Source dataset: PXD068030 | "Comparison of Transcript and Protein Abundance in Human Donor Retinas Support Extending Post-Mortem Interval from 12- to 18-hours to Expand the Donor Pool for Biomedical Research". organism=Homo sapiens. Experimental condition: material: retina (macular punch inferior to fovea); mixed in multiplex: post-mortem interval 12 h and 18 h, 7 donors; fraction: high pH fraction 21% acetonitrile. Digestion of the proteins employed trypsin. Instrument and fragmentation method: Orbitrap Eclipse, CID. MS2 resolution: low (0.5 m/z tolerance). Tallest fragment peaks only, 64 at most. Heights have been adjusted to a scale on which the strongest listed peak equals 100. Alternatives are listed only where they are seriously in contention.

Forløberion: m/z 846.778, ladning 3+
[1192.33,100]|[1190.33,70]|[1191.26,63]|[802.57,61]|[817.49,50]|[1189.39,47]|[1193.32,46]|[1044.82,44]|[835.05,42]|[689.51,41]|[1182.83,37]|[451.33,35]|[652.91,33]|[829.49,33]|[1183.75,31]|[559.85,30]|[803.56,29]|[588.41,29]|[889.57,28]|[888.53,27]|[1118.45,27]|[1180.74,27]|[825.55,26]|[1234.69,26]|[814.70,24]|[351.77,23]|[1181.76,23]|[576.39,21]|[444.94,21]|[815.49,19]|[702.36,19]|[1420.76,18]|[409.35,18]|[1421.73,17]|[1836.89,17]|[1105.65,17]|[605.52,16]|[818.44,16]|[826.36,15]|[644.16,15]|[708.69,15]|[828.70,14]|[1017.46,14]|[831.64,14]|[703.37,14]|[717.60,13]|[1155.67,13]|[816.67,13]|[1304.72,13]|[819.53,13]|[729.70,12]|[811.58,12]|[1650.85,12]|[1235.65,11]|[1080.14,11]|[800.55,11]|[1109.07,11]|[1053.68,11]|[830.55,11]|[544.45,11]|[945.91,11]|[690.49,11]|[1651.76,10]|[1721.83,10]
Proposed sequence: (tmtpro)-GTILISSEEGETEAN(deam)NHK(tmtpro)
Confidence: 85%
Alternatives: (tmtpro)-GTILISSEEGETEANN(deam)HK(tmtpro) (10%)
Localization is not certain.
Formula: C95[13C]14H178N24[15N]4O40
Monoisotopic mass: 2537.3106 Da
Intensity explained: 49%
Backbone bonds with an ion: 13 of 17
Protein match: SUMO-activating enzyme subunit 2 (UBA2, Q9UBT2)
Neutral mass: 2537.312 Da
Residues whose order the peaks leave open: G1-I3, S7-E8, G10-E11
Fragment assignments, assuming the first: 451.33 is y1; 588.41 is y2; 702.36 is y3; 351.77 is y3++; 817.49 is y4; 409.35 is y4++; 888.53 is y5; 444.94 is y5++; 1017.46 is y6; 559.85 is y7++; 1304.72 is y9; 652.91 is y9++; 717.60 is y10++; 825.55 is y12++; 576.39 is b3; 689.51 is b4; 802.57 is b5; 889.57 is b6; 1105.65 is b8; 1234.69 is b9; 1420.76 is b11; 1650.85 is b13; 1721.83 is b14; 1836.89 is b15; 1044.82 is b17++; 800.55 is y4-NH3; 1080.14 is y17-H2O++; 690.49 is b4 isotope; 803.56 is b5 isotope; 818.44 is y4 isotope; 1235.65 is b9 isotope; 1421.73 is b11 isotope; 1651.76 is b13 isotope